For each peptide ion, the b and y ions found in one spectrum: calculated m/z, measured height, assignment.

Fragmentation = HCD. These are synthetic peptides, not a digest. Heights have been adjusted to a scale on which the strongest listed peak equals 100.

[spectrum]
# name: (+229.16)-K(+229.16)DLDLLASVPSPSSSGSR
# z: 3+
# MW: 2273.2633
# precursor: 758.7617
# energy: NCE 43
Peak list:
(175.1190,6) "y_1"
(294.2177,1) "b_1++"
(319.1725,1) "y_3"
(339.1643,3) "y_7++"
(351.7312,20) "b_2++"
(406.2045,2) "y_4"
(408.2732,3) "b_3++"
(465.7867,100) "b_4++"
(493.2365,3) "y_5"
(522.3287,28) "b_5++"
(578.8707,18) "b_6++"
(580.2686,4) "y_6"
(587.4281,2) "b_1"
(614.3893,9) "b_7++"
(657.9053,2) "b_8++"
(677.3213,8) "y_7"
(702.4550,4) "b_2"
(764.3533,4) "y_8"
(861.4061,19) "y_9"
(930.5660,7) "b_4"
(960.4745,1) "y_10"
(1043.6501,3) "b_5"
(1047.5065,3) "y_11"
(1118.5437,3) "y_12"
(1156.7341,2) "b_6"

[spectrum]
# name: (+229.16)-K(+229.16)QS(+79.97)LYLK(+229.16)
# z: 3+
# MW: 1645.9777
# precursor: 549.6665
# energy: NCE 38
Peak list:
(245.1835,1) "y_2++"
(294.2177,59) "b_1++"
(326.7152,2) "y_3++"
(358.2470,78) "b_2++"
(376.2757,100) "y_1"
(441.7462,5) "b_3++"
(489.3598,88) "y_2"
(579.8198,15) "b_5++"
(636.3619,5) "b_6++"
(652.4232,57) "y_3"
(715.4867,5) "b_2"
(765.5072,34) "y_4"

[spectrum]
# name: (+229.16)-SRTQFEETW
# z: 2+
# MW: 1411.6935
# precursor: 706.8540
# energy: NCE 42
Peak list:
(205.0972,100) "y_1"
(306.1448,35) "y_2"
(351.7084,22) "b_4++"
(489.7639,81) "b_6++"
(554.2852,31) "b_7++"
(574.3510,37) "b_3"
(702.4096,20) "b_4"
(849.4780,19) "b_5"
(978.5206,46) "b_6"
(1107.5632,24) "b_7"

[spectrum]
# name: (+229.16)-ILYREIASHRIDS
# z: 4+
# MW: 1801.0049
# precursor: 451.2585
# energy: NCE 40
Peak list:
(106.0499,14) "y_1"
(221.0768,5) "y_2"
(314.1641,10) "y_5++"
(343.2543,56) "b_1"
(388.2550,39) "b_4++"
(452.7763,100) "b_5++"
(456.3383,33) "b_2"
(490.2620,29) "y_4"
(509.3184,45) "b_6++"
(544.8369,21) "b_7++"
(566.3281,8) "b_12+++"
(588.3529,20) "b_8++"
(619.4017,7) "b_3"
(627.3209,29) "y_5"
(656.8824,13) "b_9++"
(714.3529,15) "y_6"
(730.3862,4) "y_12++"
(785.3900,3) "y_7"
(904.5453,4) "b_5"
(1175.6986,3) "b_8"

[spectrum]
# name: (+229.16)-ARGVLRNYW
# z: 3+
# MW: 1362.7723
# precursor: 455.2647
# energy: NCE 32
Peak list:
(205.0972,100) "y_1"
(229.1579,81) "b_2++"
(257.6686,12) "b_3++"
(301.2073,38) "b_1"
(307.2028,12) "b_4++"
(363.7448,25) "b_5++"
(368.1605,31) "y_2"
(441.7954,50) "b_6++"
(498.8168,25) "b_7++"
(532.2934,6) "y_8++"
(580.3485,38) "b_8++"
(638.3045,31) "y_4"
(751.3886,62) "y_5"
(850.4570,19) "y_6"
(907.4785,50) "y_7"

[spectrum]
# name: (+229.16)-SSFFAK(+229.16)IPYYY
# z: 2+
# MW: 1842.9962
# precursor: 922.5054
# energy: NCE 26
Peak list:
(345.1445,8) "y_2"
(404.2343,6) "b_2"
(551.3027,8) "b_3"
(563.8367,23) "b_6++"
(605.2606,35) "y_4"
(620.3787,100) "b_7++"
(668.9051,9) "b_8++"
(698.3711,11) "b_4"
(718.3447,7) "y_5"
(750.4368,64) "b_9++"
(769.4082,11) "b_5"
(831.9684,84) "b_10++"
(1075.6025,9) "y_6"
(1126.6661,18) "b_6"
(1146.6396,11) "y_7"
(1239.7501,54) "b_7"
(1293.7081,12) "y_8"
(1527.8085,6) "y_10"

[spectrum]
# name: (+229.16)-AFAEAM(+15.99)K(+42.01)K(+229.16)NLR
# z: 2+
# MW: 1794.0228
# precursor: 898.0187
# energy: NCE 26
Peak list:
(175.1190,52) "y_1"
(288.2030,18) "y_2"
(301.2073,100) "b_1"
(402.2459,18) "y_3"
(448.2757,69) "b_2"
(519.3129,52) "b_3"
(574.3446,38) "y_7++"
(638.8658,7) "y_8++"
(648.3555,77) "b_4"
(719.3926,37) "b_5"
(747.9186,32) "y_10++"
(754.4208,7) "b_9++"
(759.5038,20) "y_4"
(810.9628,32) "b_10++"
(929.6094,20) "y_5"
(1036.5334,8) "b_7"
(1076.6448,13) "y_6"
(1147.6819,30) "y_7"
(1276.7245,15) "y_8"
(1347.7616,21) "y_9"
(1494.8300,19) "y_10"
(1620.9183,15) "b_10"

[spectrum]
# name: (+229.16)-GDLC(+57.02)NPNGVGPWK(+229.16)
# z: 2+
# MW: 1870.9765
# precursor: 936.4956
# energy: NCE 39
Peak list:
(287.1917,9) "b_1"
(376.2757,64) "y_1"
(402.2186,100) "b_2"
(515.3027,24) "b_3"
(542.3110,2) "y_8++"
(562.3550,8) "y_2"
(659.4078,41) "y_3"
(675.3333,43) "b_4"
(716.4293,94) "y_4"
(789.3763,72) "b_5"
(815.4977,12) "y_5"
(872.5192,24) "y_6"
(886.4290,9) "b_6"
(986.5621,5) "y_7"
(1000.4719,17) "b_7"
(1057.4934,24) "b_8"
(1083.6149,32) "y_8"
(1156.5618,18) "b_9"
(1197.6577,5) "y_9"
(1213.5833,11) "b_10"
(1357.6885,2) "y_10"
(1470.7725,3) "y_11"

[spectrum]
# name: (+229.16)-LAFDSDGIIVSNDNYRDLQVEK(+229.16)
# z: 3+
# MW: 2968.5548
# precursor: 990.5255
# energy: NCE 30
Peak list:
(343.2543,48) "b_1"
(376.2757,46) "y_1"
(414.2914,38) "b_2"
(505.3183,22) "y_2"
(558.8323,2) "y_7++"
(561.3598,17) "b_3"
(604.3867,17) "y_3"
(640.3640,4) "y_8++"
(676.3867,73) "b_4"
(697.3855,100) "y_9++"
(732.4453,13) "y_4"
(754.8990,6) "y_10++"
(763.4188,6) "b_5"
(811.9204,4) "y_11++"
(845.5294,31) "y_5"
(855.4365,19) "y_12++"
(878.4457,74) "b_6"
(904.9706,15) "y_13++"
(935.4672,22) "b_7"
(960.5563,15) "y_6"
(961.5127,22) "y_14++"
(1005.5101,5) "b_16++"
(1018.0547,4) "y_15++"
(1046.5654,95) "y_16++"
(1048.5513,33) "b_8"
(1063.0236,27) "b_17++"
(1104.0789,6) "y_17++"
(1147.5950,75) "y_18++"
(1161.6353,23) "b_9"
(1183.5950,10) "b_19++"
(1205.1084,14) "y_19++"
(1233.1292,6) "b_20++"
(1260.7037,15) "b_10"
(1278.6426,23) "y_20++"
(1297.6504,15) "b_21++"
(1314.1611,38) "y_21++"
(1347.7357,3) "b_11"
(1393.7637,7) "y_9"
(1576.8057,18) "b_13"
(1709.8656,3) "y_12"
(1808.9340,3) "y_13"

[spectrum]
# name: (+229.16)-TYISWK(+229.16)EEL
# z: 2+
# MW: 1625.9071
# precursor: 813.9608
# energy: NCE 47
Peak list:
(132.1019,3) "y_1"
(331.2179,100) "b_1"
(494.2812,93) "b_2"
(607.3653,36) "b_3"
(619.3709,3) "b_6++"
(694.3973,29) "b_4"
(747.4450,13) "y_4"
(880.4766,4) "b_5"
(933.5243,6) "y_5"
(1020.5563,7) "y_6"

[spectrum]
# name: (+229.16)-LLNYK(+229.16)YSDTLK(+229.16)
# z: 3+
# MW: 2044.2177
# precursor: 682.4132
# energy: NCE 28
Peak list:
(343.2543,25) "b_1"
(376.2757,17) "y_1"
(456.3383,12) "b_2"
(489.3598,5) "y_2"
(545.8549,24) "b_5++"
(570.3813,6) "b_3"
(590.4075,52) "y_3"
(627.3865,18) "b_6++"
(656.8975,13) "y_7++"
(670.9026,11) "b_7++"
(705.4344,9) "y_4"
(728.4160,100) "b_8++"
(733.4446,3) "b_4"
(738.4291,8) "y_8++"
(778.9399,6) "b_9++"
(792.4664,9) "y_5"
(795.4506,17) "y_9++"
(835.4819,9) "b_10++"
(851.9926,22) "y_10++"
(955.5298,5) "y_6"